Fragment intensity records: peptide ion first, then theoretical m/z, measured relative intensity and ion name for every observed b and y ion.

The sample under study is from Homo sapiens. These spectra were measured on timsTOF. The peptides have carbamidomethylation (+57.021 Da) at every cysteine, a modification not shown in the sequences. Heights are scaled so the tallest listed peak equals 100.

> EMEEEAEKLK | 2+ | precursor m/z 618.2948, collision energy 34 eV
260.197 | 81 [y_2]
261.090 | 100 [b_2]
388.292 | 36 [y_3]
517.334 | 40 [y_4]
588.372 | 40 [y_5]
717.414 | 48 [y_6]
846.457 | 40 [y_7]
975.499 | 70 [y_8]

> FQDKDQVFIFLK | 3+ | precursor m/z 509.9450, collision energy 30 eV
391.161 | 94 [b_3]
520.349 | 79 [y_4]
569.337 | 71 [y_9^2+]
634.283 | 50 [b_5]
667.418 | 79 [y_5]
762.342 | 100 [b_6]
766.486 | 62 [y_6]
861.410 | 44 [b_7]
894.545 | 87 [y_7]
1009.572 | 77 [y_8]

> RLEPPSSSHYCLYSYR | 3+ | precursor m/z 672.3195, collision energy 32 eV
399.235 | 52 [b_3]
425.214 | 40 [y_3]
431.200 | 49 [y_6^2+]
496.251 | 100 [b_9^2+]
496.288 | 27 [b_4]
577.783 | 5 [b_10^2+]
581.261 | 63 [y_8^2+]
588.278 | 58 [y_4]
624.777 | 31 [y_9^2+]
668.293 | 44 [y_10^2+]
701.362 | 24 [y_5]
760.335 | 68 [y_12^2+]
767.405 | 30 [b_7]
795.872 | 33 [b_13^2+]
808.862 | 44 [y_13^2+]
854.437 | 37 [b_8]
861.392 | 77 [y_6]
1024.456 | 51 [y_7]

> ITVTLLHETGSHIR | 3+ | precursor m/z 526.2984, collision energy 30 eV
314.207 | 30 [b_3]
415.255 | 35 [b_4]
425.262 | 21 [y_3]
468.736 | 63 [y_8^2+]
512.294 | 34 [y_4]
525.278 | 52 [y_9^2+]
528.339 | 14 [b_5]
569.315 | 21 [y_5]
581.820 | 71 [y_10^2+]
632.344 | 61 [y_11^2+]
670.363 | 100 [y_6]
681.878 | 42 [y_12^2+]
732.402 | 98 [y_13^2+]
799.406 | 44 [y_7]
936.465 | 94 [y_8]
1049.549 | 57 [y_9]
1162.633 | 10 [y_10]
1263.680 | 13 [y_11]

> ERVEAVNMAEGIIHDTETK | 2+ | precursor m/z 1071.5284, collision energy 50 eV
286.151 | 18 [b_2]
377.203 | 38 [y_3]
478.251 | 71 [y_4]
514.262 | 56 [b_4]
593.278 | 57 [y_5]
730.337 | 29 [y_6]
843.421 | 51 [y_7]
929.451 | 23 [b_8]
1000.488 | 100 [b_9]